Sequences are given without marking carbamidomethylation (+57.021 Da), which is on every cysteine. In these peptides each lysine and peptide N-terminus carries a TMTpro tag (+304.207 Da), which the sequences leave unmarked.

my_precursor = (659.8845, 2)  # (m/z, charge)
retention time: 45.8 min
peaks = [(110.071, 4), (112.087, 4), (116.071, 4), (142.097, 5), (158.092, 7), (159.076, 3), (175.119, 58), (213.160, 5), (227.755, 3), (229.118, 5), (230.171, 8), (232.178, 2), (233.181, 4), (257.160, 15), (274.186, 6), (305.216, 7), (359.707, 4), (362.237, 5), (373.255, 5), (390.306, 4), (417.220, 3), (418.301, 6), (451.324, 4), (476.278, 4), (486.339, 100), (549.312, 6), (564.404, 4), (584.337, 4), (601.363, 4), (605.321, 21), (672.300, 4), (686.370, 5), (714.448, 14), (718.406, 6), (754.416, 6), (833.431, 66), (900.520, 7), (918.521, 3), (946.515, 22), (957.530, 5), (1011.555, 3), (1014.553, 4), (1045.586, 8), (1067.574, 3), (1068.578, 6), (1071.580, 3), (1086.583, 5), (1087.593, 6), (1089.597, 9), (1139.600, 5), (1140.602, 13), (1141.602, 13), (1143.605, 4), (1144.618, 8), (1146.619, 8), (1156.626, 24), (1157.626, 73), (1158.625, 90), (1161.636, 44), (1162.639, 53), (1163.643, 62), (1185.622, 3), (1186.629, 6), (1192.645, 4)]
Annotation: 486.339 = y4; 833.431 = b6; 175.119 = y1; 946.515 = b7; 605.321 = b4; 257.160 = y2-NH3; 714.448 = y6; 1045.586 = b8; 305.216 = tag ion; 158.092 = y1-NH3; 900.520 = y8; 274.186 = y2; 718.406 = b5; 957.530 = y9; 362.237 = b1; 373.255 = y3; 601.363 = y5; 476.278 = b3; 112.087 = Imm-R-NH3; 584.337 = y5-NH3; 918.521 = a7
Peptide call: GGGELDLVVR
Posterior probability: 99%
Alternatives: none in contention
Modified residues: only the fixed ones
Chemical formula: C51[13C]7H100N14[15N]2O18
Precursor mass error: -2.5 ppm
Share of listed intensity explained: 41%
Bond coverage: 9 of 9
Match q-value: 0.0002
Protein: Tubulin epsilon and delta complex protein 1 (TEDC1, Q86SX3)
Location: 354-363
Species: Homo sapiens
Neutral mass: 1317.754 Da
Order taken from the database: none

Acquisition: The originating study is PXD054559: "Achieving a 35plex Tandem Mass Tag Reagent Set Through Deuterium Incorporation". organism=Homo sapiens. Sample details: material: cells. The digestion used trypsin. Precursors were fragmented using HCD.